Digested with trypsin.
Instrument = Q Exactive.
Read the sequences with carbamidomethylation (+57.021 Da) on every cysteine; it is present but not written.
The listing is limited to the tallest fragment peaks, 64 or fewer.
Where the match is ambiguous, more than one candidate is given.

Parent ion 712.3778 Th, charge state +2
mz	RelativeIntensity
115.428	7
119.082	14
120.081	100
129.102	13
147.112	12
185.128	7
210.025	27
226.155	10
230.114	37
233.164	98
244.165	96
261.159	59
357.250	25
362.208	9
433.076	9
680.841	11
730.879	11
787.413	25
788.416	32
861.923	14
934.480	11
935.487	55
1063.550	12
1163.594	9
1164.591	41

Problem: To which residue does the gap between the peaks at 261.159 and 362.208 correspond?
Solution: Spacing 101.049 -> threonine (T), residue mass 101.048.

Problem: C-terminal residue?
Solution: Lysine, written K.

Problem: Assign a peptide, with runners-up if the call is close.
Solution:
1) FLTQFSEDVLPK (99%)

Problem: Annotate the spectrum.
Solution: 147.112: y1, 244.165: y2, 357.250: y3, 787.413: y7, 934.480: y8, 1163.594: y10, 261.159: b2, 362.208: b3, 129.102: y1-H2O, 226.155: y2-H2O, 233.164: a2, 230.114: TQ internal, 120.081: imm. F

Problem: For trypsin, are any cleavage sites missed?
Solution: It has none.

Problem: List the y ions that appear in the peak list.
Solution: y1, y2, y3, y7, y8 and y10.

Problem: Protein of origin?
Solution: F420-dependent glucose-6-phosphate dehydrogenase (fgd, A0A9R0NWI9), residues 317 to 328.